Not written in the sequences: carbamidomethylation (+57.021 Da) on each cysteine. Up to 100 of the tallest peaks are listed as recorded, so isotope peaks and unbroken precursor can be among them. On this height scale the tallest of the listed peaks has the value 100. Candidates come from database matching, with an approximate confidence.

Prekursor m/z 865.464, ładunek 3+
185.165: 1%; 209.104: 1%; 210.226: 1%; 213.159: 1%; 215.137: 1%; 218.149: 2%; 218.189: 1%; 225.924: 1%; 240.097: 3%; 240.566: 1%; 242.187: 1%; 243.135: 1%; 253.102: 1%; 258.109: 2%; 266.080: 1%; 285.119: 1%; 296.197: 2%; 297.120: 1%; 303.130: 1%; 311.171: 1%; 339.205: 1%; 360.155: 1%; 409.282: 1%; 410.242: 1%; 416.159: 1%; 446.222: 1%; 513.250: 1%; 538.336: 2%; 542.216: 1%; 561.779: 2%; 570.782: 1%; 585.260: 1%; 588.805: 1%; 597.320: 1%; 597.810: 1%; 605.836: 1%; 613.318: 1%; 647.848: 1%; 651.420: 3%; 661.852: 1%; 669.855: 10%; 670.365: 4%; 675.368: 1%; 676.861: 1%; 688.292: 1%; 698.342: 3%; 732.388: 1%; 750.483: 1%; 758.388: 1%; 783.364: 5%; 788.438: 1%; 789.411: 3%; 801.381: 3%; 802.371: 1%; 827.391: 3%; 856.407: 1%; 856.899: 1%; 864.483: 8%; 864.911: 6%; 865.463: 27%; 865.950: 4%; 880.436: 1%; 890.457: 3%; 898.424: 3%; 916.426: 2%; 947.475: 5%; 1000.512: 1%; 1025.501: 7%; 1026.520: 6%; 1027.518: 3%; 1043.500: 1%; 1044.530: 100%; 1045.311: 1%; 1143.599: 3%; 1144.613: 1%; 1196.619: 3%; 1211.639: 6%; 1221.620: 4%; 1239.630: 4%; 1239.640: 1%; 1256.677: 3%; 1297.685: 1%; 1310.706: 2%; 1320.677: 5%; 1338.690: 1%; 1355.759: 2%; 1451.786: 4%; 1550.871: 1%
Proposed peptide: EQGSSAQIKNPVVIVPGTGGSQIEAK
Match confidence: fairly confident, 90%
Runners-up: -
Calculated monoisotopic mass: 2593.3711 Da
Explained intensity: 78%
Backbone bonds with an ion: 15 of 25
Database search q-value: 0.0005
Residues the ladder does not order: E1-Q2, G3-Q7, K9-N10, S21-E24, A25-K26
Assignments: 1044.530: y11; 865.463: p^3; 669.855: b13^2; 1025.501: b10-18; 1026.520: y11-18; 1211.639: a12; 947.475: y10; 783.364: b8-18; 1320.677: b13-18; 1239.630: b12; 1221.620: b12-18; 1451.786: b14; 789.411: y8; 1256.677: y13; 1027.518: y11-18 13C; 1143.599: y12; 240.097: b2-18; 801.381: b8; 890.457: y9; 1355.759: y14; 296.197: internal PVV; 561.779: b11-18^2; 258.109: b2; 218.149: y2; 1310.706: a13; 1239.640: y13-17; 688.292: b7; 1550.871: b15; 542.216: b6-18; 409.282: internal PVVI; 570.782: b11^2; 732.388: y7; 1338.690: b13; 185.165: internal VI-28; 297.120: b3-18; 675.368: y6; 213.159: internal VI; 1043.500: b10; 311.171: internal NPV; 1297.685: p^2; 513.250: b10-18^2; 410.242: internal NPVV; 242.187: internal IK; 215.137: internal IE-28; 243.135: internal IE; 303.130: internal GSSA

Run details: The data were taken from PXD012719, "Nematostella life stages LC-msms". The material is from Nematostella vectensis. Protease used: trypsin. Analysis was carried out on Q Exactive. Note that fragments of known charge are reported as if singly charged.